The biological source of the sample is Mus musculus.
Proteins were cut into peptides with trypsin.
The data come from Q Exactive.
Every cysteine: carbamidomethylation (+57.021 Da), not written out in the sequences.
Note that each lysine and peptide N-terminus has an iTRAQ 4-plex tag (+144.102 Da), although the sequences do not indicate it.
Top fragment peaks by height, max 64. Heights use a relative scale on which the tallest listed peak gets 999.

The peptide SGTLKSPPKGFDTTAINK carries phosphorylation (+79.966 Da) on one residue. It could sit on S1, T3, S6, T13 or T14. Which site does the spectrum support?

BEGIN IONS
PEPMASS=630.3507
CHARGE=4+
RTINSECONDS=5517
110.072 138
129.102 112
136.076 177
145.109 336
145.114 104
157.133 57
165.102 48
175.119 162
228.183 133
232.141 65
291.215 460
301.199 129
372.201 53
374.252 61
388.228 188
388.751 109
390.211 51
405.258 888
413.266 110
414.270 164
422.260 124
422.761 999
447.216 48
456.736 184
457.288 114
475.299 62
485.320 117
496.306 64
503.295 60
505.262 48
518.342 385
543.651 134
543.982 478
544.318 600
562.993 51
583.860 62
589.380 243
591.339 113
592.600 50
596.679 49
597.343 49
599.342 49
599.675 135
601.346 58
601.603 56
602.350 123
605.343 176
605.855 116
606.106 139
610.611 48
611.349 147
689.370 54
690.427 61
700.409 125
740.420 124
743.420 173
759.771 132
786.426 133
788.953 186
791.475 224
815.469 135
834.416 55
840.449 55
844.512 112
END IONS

The peptide is SGTLKS(ph)PPKGFDTTAINK; the site is S6. For b3 at 390.211 and b4 at 503.295, S6 gives a match and placement on T3 gives none. Checked against b1 at 232.141, b3 at 390.211 and b4 at 503.295: S6 fits, no fit for S1. The fragment evidence, y11²⁺ at 740.420, y12²⁺ at 788.953 and y6 at 791.475, agrees with S6 but not with T13.

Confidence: 0.99
Assignments:
145.11,tag ion
232.14,b1
291.22,y1
372.20,b3-H2O
388.23,y2-NH3
390.21,b3
405.26,y2
422.76,b6-H3PO4²⁺
475.30,a4
503.30,b4
518.34,y3
589.38,y4
605.86,prec-H3PO4⁴⁺
606.11,prec-H3PO4⁴⁺ M+1
689.37,int PKGFD
690.43,y5
740.42,y11²⁺
786.43,int PPKGFD
788.95,y12²⁺
791.48,y6
815.47,b12-H3PO4²⁺
844.51,b6-H3PO4